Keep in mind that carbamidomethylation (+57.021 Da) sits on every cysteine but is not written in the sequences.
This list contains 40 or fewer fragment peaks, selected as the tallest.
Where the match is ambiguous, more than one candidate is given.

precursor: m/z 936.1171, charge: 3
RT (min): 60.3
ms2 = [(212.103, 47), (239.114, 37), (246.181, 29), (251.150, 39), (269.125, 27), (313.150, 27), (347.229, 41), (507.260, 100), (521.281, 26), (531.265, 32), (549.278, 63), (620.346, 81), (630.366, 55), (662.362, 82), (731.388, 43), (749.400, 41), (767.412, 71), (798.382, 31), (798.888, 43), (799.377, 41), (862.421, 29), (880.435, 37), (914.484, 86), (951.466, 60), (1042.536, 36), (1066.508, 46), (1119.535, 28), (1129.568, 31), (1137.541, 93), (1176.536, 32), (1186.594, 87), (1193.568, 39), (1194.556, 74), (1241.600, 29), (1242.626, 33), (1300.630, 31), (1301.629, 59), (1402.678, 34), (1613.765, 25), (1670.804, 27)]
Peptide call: HTGPGVLSMAN(deam)AGPNTNGSQFFLCTVK
Match confidence: very likely
Alternatives: HTGPGVLSMANAGPNTN(deam)GSQFFLCTVK - long shot
Too few site-determining ions to place the modification firmly.
Elemental formula: C121H188N34O39S2; Calculated monoisotopic mass: 2805.3214 Da; Mass error: +2.9 ppm; Backbone bonds with an ion: 19 of 26; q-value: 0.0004
Fragment matches (first sequence): y4 (507.260); b12 (1137.541); y10 (1186.594); y7 (914.484); b7 (662.362); y5 (620.346); b13 (1194.556); y6 (767.412); b6 (549.278); b10 (951.466); PN internal (212.103); b11 (1066.508); b8-H2O (731.388); y14-NH3++ isotope (798.888); y3 (347.229); b8 (749.400); b9 (880.435); b2 (239.114); y8 (1042.536); b6-H2O (531.265); b13-H2O (1176.536); y9 (1129.568); y14-NH3++ (798.382); y11 (1300.630); b9-H2O (862.421); y2 (246.181); b12-H2O (1119.535); GPN internal (269.125); PNT internal (313.150); a6 (521.281)

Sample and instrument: Protease for the digest: trypsin. Fragmented using HCD.